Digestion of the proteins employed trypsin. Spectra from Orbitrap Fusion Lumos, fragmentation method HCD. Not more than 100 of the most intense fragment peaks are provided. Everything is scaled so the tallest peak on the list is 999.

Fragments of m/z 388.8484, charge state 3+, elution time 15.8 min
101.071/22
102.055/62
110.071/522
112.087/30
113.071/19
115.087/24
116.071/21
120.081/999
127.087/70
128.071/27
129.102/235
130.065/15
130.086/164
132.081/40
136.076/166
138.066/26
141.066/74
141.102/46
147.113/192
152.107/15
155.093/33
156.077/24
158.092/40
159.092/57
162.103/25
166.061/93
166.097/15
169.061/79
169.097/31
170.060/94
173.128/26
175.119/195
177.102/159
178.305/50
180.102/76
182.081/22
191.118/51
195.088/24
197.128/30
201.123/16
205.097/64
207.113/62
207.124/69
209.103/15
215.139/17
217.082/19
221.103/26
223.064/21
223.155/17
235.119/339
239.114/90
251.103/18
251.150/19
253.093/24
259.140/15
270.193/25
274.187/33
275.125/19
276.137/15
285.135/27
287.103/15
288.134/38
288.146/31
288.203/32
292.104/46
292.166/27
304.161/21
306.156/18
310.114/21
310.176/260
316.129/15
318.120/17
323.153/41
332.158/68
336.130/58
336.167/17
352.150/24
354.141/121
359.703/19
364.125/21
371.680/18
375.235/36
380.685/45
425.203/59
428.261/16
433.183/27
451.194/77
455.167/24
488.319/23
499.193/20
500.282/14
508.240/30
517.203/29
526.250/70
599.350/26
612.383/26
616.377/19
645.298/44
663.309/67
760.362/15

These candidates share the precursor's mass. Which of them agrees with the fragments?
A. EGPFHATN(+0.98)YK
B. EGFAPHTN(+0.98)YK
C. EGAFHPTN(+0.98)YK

Answer B: EGFAPHTN(+0.98)YK.

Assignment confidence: 99%
Assignments: 147.113 y1 | 310.176 y2 | 425.203 y3 | 526.250 y4 | 663.309 y5 | 332.158 y5++ | 760.362 y6 | 380.685 y6++ | 129.102 y1-H2O | 130.086 y1-NH3 | 292.166 y2-H2O | 508.240 y4-H2O | 645.298 y5-H2O | 323.153 y5-H2O++ | 371.680 y6-H2O++ | 169.061 b2-H2O | 316.129 b3-H2O | 102.055 a1 | 141.102 int(AP-CO) | 169.097 int(AP) | 177.102 int(GF-CO) | 205.097 int(GF) | 207.124 int(PH-CO) | 217.082 int(TN(+0.98)) | 221.103 int(HT-H2O) | 235.119 int(PH) | 239.114 int(HT) | 306.156 int(APH) | 336.130 int(HTN(+0.98)-H2O) | 336.167 int(PHT) | 354.141 int(HTN(+0.98)) | 451.194 int(PHTN(+0.98)) | 517.203 int(HTN(+0.98)Y) | 110.071 imm. H | 120.081 imm. F | 136.076 imm. Y